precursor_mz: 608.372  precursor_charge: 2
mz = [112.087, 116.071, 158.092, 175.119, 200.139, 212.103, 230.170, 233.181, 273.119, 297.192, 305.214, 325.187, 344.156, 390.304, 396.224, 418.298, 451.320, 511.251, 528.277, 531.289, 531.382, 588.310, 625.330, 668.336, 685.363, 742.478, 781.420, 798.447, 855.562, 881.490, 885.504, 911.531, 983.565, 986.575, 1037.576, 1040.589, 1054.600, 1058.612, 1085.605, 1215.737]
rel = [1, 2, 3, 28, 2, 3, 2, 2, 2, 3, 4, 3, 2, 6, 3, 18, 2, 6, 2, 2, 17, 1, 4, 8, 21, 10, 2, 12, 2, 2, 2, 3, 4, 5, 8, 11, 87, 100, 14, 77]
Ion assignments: y1 +R at 175.119, y5 at 531.289, y6 +G at 588.310, y7 +P at 685.363, y8 +I at 798.447, b1 +(tmtpro)-I at 418.298, b2 +I at 531.382, b5 +PGG at 742.478, b6 +I at 855.562, y1-NH3 at 158.092, y2-NH3 at 273.119, y3-NH3 at 344.156, y7-NH3 at 668.336, y8-NH3 at 781.420, a1 at 390.304, precursor at 1215.737, int. PGG at 212.103, int. IPGG at 325.187, int. PGGIA at 396.224, int. PGGIAD at 511.251, Imm-R-NH3 at 112.087, cleaved tag at 305.214
Proposed sequence: (tmtpro)-IIPGGIADR
Match confidence: very strong, 99%
Modifications: a TMTpro tag on the N-terminus | Chemical formula: C48[13C]7H95N13[15N]2O15 | Protein: Protein lin-7 homolog C (Lin7c, Q792I0) | Location: 122-130 | Organism: Rattus norvegicus | Order not shown by the fragments: A7-D8

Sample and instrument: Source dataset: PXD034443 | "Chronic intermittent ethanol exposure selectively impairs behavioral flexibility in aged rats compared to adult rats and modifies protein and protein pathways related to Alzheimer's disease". Sample: Rattus norvegicus. The sample: material: hippocampus; time: aged (70 weeks old at start); tmt mix: ethanol gavage and water gavage rats; fraction: 8. The sample was digested using trypsin. Instrument = Q Exactive HF.